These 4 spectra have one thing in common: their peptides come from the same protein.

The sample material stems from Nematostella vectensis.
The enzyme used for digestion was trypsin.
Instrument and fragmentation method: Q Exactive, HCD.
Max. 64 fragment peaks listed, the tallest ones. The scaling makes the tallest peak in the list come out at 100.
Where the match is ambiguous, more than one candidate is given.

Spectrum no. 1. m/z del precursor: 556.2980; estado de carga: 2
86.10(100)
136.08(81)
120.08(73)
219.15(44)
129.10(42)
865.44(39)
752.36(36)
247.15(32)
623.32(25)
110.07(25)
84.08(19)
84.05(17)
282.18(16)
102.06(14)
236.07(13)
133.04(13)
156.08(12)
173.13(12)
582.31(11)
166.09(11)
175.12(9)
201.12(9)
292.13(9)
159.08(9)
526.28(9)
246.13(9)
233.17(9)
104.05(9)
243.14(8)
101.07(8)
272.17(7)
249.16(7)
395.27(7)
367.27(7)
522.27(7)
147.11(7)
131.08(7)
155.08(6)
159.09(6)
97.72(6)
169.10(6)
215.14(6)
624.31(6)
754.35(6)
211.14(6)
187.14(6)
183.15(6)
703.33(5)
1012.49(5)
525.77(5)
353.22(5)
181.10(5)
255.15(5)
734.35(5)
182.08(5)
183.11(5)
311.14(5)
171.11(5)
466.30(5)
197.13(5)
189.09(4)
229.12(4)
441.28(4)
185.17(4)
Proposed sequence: VFIETSYPR
Match confidence: 0.99
Ion assignments: 175.12 = y1; 272.17 = y2; 522.27 = y4; 623.32 = y5; 752.36 = y6; 865.44 = y7; 247.15 = b2; 255.15 = y2-NH3; 734.35 = y6-H2O; 219.15 = a2; 189.09 = internal-TS; 215.14 = internal-IE-CO; 243.14 = internal-IE; 84.05 = Imm-E-H2O; 86.10 = Imm-L/I; 102.06 = Imm-E; 120.08 = Imm-F; 136.08 = Imm-Y

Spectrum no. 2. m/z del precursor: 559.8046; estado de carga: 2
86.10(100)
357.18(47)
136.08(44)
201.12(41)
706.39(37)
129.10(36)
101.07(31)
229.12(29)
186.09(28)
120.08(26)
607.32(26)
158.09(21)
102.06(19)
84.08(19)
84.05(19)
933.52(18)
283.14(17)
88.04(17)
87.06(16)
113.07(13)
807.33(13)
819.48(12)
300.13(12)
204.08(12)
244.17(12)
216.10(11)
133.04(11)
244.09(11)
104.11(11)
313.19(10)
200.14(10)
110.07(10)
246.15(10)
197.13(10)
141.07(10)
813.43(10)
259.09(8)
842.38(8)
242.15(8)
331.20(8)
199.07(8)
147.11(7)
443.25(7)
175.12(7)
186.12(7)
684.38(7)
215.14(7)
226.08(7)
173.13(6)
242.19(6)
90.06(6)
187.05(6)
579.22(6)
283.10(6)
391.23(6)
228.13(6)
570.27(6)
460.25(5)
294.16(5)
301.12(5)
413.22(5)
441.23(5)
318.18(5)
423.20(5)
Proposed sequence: NANIVFEGVR
Match confidence: 0.99
Ion assignments: 175.12 = y1; 460.25 = y4; 607.32 = y5; 706.39 = y6; 819.48 = y7; 933.52 = y8; 186.09 = b2; 300.13 = b3; 413.22 = b4; 283.10 = b3-NH3; 87.06 = a1; 158.09 = a2; 84.05 = Imm-E-H2O; 86.10 = Imm-L/I; 102.06 = Imm-E; 120.08 = Imm-F

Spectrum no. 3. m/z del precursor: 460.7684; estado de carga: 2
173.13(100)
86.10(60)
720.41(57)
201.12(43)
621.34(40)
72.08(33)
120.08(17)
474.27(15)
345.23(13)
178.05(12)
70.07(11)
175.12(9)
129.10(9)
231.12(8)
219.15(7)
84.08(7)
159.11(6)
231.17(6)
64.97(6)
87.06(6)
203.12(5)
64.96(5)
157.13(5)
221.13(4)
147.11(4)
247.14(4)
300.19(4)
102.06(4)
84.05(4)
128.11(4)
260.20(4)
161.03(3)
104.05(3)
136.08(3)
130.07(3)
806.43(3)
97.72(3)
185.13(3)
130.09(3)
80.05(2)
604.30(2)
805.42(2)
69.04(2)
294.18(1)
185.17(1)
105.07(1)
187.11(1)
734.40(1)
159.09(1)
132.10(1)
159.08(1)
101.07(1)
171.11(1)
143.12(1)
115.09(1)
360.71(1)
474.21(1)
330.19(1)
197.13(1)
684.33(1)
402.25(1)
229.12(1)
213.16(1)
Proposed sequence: SIVFEGIR
Match confidence: 0.95
Ion assignments: 175.12 = y1; 345.23 = y3; 474.27 = y4; 621.34 = y5; 720.41 = y6; 360.71 = y6(2+); 201.12 = b2; 300.19 = b3; 173.13 = a2; 143.12 = internal-GI-CO; 171.11 = internal-GI; 185.17 = internal-IV-CO; 213.16 = internal-IV; 219.15 = internal-VF-CO; 247.14 = internal-VF; 72.08 = Imm-V; 84.05 = Imm-E-H2O; 86.10 = Imm-L/I; 102.06 = Imm-E; 120.08 = Imm-F

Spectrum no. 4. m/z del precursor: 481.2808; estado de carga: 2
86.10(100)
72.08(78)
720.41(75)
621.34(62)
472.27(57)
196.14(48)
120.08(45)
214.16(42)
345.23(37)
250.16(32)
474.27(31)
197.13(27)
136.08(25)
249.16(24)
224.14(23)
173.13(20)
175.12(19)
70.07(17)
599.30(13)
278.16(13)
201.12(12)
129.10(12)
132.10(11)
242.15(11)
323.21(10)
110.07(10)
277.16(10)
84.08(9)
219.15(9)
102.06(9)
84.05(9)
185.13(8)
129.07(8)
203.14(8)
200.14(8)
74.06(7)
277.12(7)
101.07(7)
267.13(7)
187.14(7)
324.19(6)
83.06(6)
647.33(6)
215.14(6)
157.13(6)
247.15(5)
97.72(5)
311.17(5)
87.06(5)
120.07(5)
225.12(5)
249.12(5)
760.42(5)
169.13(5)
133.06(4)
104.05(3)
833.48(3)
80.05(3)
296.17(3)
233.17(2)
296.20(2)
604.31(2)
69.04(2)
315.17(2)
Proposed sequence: QIVFEGIR
Match confidence: 0.99
Ion assignments: 175.12 = y1; 345.23 = y3; 474.27 = y4; 621.34 = y5; 311.17 = y5(2+); 720.41 = y6; 833.48 = y7; 242.15 = b2; 604.31 = y5-NH3; 224.14 = b2-H2O; 225.12 = b2-NH3; 323.21 = b3-H2O; 324.19 = b3-NH3; 101.07 = a1; 214.16 = a2; 472.27 = p-H2O(2+); 219.15 = internal-VF-CO; 247.15 = internal-VF; 249.12 = internal-FE-CO; 277.12 = internal-FE; 72.08 = Imm-V; 84.05 = Imm-E-H2O; 86.10 = Imm-L/I; 102.06 = Imm-E; 120.08 = Imm-F

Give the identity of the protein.
Uncharacterized protein (NEMVEDRAFT_v1g198667, A7RL30).